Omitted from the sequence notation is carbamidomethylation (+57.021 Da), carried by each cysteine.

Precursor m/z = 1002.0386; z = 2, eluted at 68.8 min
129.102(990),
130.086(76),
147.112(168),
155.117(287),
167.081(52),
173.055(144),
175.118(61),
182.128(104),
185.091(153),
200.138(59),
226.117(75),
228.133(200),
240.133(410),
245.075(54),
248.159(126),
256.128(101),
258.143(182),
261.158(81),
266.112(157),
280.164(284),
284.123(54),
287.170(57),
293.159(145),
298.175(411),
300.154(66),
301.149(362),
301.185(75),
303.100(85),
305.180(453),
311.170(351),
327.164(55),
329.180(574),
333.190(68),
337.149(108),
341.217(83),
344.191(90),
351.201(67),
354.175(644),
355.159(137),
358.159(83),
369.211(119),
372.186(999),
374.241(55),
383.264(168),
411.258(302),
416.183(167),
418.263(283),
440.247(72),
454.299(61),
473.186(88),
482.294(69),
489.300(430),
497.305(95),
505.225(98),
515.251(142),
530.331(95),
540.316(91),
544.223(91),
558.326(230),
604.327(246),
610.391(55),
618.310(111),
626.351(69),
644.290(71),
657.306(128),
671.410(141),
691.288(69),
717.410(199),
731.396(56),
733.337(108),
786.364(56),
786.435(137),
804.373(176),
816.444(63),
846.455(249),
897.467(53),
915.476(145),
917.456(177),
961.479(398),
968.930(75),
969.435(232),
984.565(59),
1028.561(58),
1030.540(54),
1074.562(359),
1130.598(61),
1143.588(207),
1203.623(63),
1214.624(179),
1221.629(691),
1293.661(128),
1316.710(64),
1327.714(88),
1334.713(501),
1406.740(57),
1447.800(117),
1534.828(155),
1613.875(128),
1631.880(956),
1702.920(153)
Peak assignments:
mz,ion
147.112,y1+
248.159,y2+
305.180,y3+
418.263,y4+
489.300,y5+
604.327,y6+
717.410,y7+
846.455,y8+
961.479,y9+
1074.562,y10+
1221.629,y11+
1334.713,y12+
1447.800,y13+
1534.828,y14+
1631.880,y15+
816.444,y15++
1702.920,y16+
173.055,b1+
301.149,b2+
372.186,b3+
129.102,y1-H2O+
130.086,y1-NH3+
287.170,y3-H2O+
1203.623,y11-H2O+
1316.710,y12-H2O+
1613.875,y15-H2O+
284.123,b2-NH3+
354.175,b3-H2O+
355.159,b3-NH3+
344.191,a3+
167.081,int. PS-H2O
185.091,int. PS
200.138,int. KA
245.075,int. DE
256.128,int. APS
261.158,int. IF
280.164,int. PSI-H2O
298.175,int. PSI
300.154,int. LDA
358.159,int. IDE
369.211,int. APSI
374.241,int. IIF
411.258,int. PSII
473.186,int. DELD
505.225,int. FIDE
558.326,int. PSIIF
671.410,int. PSIIFI
Assignment: [+43.0058]-EKAPSIIFIDELDAIGTK
Estimated confidence: 0.99
Modified residues: carbamylation on the N-terminus
Molecular formula: C90H147N21O30
Explained intensity: 63%
Bonds covered: 17 of 17
Protein: 26S proteasome regulatory subunit 6A (PSMC3, P17980)
Order taken from the database: none

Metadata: The material is from Homo sapiens. Conditions of this sample: clinical group: histologically normal; time: fetal; material: heart; extract: basic reversed-phase peptide fractionation; method: basic reversed-phase fractionation, LTQ Orbitrap Elite; fraction: 12. Proteolysis: trypsin. Fragmentation method: HCD.